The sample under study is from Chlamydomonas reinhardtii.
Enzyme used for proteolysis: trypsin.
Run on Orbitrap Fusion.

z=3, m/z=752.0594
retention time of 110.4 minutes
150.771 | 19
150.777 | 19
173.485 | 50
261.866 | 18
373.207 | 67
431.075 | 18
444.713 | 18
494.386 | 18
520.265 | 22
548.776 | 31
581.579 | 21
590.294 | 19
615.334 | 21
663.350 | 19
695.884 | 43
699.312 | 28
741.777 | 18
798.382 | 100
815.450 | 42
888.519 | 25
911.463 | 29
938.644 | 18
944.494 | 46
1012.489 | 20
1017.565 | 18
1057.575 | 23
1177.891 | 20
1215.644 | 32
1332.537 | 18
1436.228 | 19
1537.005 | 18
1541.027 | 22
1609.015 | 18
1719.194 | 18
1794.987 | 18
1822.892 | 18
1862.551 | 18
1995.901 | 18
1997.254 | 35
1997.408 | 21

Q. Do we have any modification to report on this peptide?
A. Yes, as follows: oxidation on M1.

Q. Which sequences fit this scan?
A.
#1 M(+15.99)SHVVEVIQGTIESIELPEK [firm, 99%]

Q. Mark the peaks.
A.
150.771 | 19 n/a
150.777 | 19 n/a
173.485 | 50 n/a
261.866 | 18 n/a
373.207 | 67 y3
431.075 | 18 n/a
444.713 | 18 n/a
494.386 | 18 n/a
520.265 | 22 b9^2
548.776 | 31 b10^2
581.579 | 21 n/a
590.294 | 19 b11-H2O^2
615.334 | 21 y5
663.350 | 19 y12-H2O^2
695.884 | 43 n/a
699.312 | 28 b6
741.777 | 18 n/a
798.382 | 100 b7
815.450 | 42 y7
888.519 | 25 n/a
911.463 | 29 b8
938.644 | 18 n/a
944.494 | 46 y8
1012.489 | 20 n/a
1017.565 | 18 n/a
1057.575 | 23 y9
1177.891 | 20 n/a
1215.644 | 32 y11
1332.537 | 18 n/a
1436.228 | 19 n/a
1537.005 | 18 n/a
1541.027 | 22 n/a
1609.015 | 18 n/a
1719.194 | 18 n/a
1794.987 | 18 n/a
1822.892 | 18 n/a
1862.551 | 18 n/a
1995.901 | 18 n/a
1997.254 | 35 n/a
1997.408 | 21 n/a

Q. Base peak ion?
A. Assignment for m/z 798.382: b7, i.e. the first 7 residues (MSHVVEV), charge 1+.

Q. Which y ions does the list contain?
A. y3, y5, y7, y8, y9 and y11.

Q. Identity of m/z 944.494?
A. That's y8 at m/z 944.494, in other words the last 8 residues (ESIELPEK), charge 1+.

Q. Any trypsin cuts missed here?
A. None were missed.